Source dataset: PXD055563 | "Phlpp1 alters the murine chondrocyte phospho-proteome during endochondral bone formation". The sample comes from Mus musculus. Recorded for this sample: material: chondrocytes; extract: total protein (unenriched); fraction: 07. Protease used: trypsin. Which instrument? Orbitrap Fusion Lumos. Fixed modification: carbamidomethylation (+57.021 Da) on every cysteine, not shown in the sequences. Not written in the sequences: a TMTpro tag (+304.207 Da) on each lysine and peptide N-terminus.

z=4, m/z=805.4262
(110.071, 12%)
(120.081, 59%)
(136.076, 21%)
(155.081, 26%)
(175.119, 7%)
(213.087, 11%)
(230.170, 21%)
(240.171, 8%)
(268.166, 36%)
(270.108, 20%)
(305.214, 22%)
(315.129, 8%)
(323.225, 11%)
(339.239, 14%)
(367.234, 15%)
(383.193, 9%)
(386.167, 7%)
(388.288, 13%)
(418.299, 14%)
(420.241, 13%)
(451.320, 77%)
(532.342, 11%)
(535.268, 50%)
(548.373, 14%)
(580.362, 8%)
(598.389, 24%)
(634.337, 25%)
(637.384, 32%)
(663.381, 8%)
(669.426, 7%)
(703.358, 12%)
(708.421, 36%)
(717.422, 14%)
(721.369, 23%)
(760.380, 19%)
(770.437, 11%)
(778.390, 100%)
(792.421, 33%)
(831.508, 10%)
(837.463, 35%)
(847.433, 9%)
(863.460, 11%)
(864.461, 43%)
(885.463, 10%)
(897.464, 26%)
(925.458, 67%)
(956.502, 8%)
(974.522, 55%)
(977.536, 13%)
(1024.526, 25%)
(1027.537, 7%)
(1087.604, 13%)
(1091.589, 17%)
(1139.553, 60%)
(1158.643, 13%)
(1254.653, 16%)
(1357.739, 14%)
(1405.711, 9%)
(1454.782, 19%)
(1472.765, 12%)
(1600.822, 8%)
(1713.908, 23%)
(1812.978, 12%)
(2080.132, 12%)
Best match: DDVSGFVDPGLVLQDAQALHEAGEK (confidence 0.99)
Modified residues: only the fixed ones | Chemical formula: C129[13C]14H226N32[15N]4O47 | Theoretical neutral mass: 3217.6752 Da | Bond coverage: 21 of 24 | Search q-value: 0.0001 | Protein: Annexin A8 (Anxa8, O35640) | Residues: 168-192 | Protein's organism: Mus musculus | Observed mass: 3217.676 Da
Ion assignments: 110.071 imm. H; 120.081 imm. F; 155.081 internal PG; 213.087 internal DP; 268.166 internal PGL; 270.108 internal DPG; 305.214 intact tag; 315.129 internal QDA; 367.234 internal PGLV; 383.193 internal DPGL; 386.167 internal DAQA; 420.241 b1; 451.320 y1; 535.268 b2; 580.362 y2; 634.337 b3; 637.384 y3; 703.358 b4-H2O; 708.421 y4; 721.369 b4; 760.380 b5-H2O; 778.390 b5; 837.463 y5; 897.464 a6; 925.458 b6; 974.522 y6; 1024.526 b7; 1087.604 y7; 1139.553 b8; 1158.643 y8; 1357.739 y10; 1472.765 y11; 1600.822 y12; 1713.908 y13; 1812.978 y14; 2080.132 y17
Probable second peptide in the scan: LNMEAINYMAADGDFK/3 at m/z 804.41, with 532.342 b2; 598.389 y2; 663.381 b3; 770.437 y4; 792.421 b4; 863.460 b5; 885.463 y5; 956.502 y6; 1027.537 y7